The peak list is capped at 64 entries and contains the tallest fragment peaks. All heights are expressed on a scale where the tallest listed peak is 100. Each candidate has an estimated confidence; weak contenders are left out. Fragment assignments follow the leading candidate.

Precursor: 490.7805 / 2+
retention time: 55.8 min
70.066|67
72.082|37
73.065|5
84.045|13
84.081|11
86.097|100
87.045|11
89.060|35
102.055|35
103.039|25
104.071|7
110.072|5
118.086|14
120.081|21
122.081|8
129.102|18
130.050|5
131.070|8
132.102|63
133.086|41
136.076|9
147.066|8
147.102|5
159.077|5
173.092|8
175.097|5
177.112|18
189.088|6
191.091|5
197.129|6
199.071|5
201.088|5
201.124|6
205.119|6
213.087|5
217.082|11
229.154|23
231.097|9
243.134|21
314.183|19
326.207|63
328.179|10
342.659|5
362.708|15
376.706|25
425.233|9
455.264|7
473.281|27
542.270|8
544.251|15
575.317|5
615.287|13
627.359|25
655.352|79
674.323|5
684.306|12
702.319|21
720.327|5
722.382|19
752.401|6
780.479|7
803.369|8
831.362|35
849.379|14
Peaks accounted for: 132.102 -> y1 +L; 229.154 -> y2 +P; 326.207 -> y3 +P; 780.479 -> y7; 455.264 -> y8^2 +E; 201.088 -> b2 +AE; 542.270 -> b5 +ARN; 655.352 -> b6 +L; 328.179 -> b6^2; 752.401 -> b7 +P; 376.706 -> b7^2; 425.233 -> b8^2 +P; 173.092 -> a2; 627.359 -> a6; 70.066 -> imm. P; 84.045 -> imm. E-H2O; 86.097 -> imm. L/I; 102.055 -> imm. E
Sequence: AEARNLPPL
Confidence in the match: 98%
Modifications: none
Precursor error: +1.4 ppm
Share of listed intensity explained: 48%
Observed mass: 979.546 Da
Order not shown by the fragments: A3-N5

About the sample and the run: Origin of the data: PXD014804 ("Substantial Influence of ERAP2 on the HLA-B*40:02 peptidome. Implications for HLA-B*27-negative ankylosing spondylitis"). Origin (species): Homo sapiens. Conditions of this sample: strain: HMy2.C1R transfected with HLA-B*40:02; material: B lymphoblastoid cells; extract: HLA class I-bound peptides (W6/32 immunoaffinity, acid elution). Note that the peptides were measured with no protease digestion. Instrument = Q Exactive; fragmentation = HCD.